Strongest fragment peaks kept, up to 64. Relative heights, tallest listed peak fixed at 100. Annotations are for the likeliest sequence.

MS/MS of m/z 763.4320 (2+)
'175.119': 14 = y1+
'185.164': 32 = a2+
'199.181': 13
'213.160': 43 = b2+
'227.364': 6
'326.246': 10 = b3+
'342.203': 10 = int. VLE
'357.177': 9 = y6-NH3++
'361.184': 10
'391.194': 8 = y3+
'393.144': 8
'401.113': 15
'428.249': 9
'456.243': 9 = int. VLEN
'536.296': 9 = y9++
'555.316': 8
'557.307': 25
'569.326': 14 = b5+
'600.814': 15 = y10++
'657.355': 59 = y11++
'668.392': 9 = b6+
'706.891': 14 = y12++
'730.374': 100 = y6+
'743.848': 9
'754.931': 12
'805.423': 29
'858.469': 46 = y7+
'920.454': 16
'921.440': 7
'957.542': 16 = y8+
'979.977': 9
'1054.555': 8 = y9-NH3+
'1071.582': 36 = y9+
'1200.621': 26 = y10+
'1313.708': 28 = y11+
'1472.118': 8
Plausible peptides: {"IVLENVKPLESER": "99%"}
PTMs: none
Formula: C67H116N18O22
Calculated mass: 1524.8512 Da
Error: -1.1 ppm
Explained intensity: 74%
Bonds covered: 9 of 12
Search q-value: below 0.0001
Protein: Molybdopterin molybdenumtransferase (moeA1, O66448)
Residues: 13-25
Organism: Aquifex aeolicus
Precursor neutral mass: 1524.849 Da

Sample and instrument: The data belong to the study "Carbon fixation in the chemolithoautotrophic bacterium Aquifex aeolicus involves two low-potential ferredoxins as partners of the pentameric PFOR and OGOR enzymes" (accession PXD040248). Species of origin: Aquifex aeolicus. Recorded for this sample: strain: VF5; material: cells; medium: SME mineral medium with H2/CO2 and thiosulfate; time: late exponential phase; extract: soluble fraction. Peptides were generated by digestion with trypsin. Peptides were fragmented with HCD and the spectra were recorded on Q Exactive.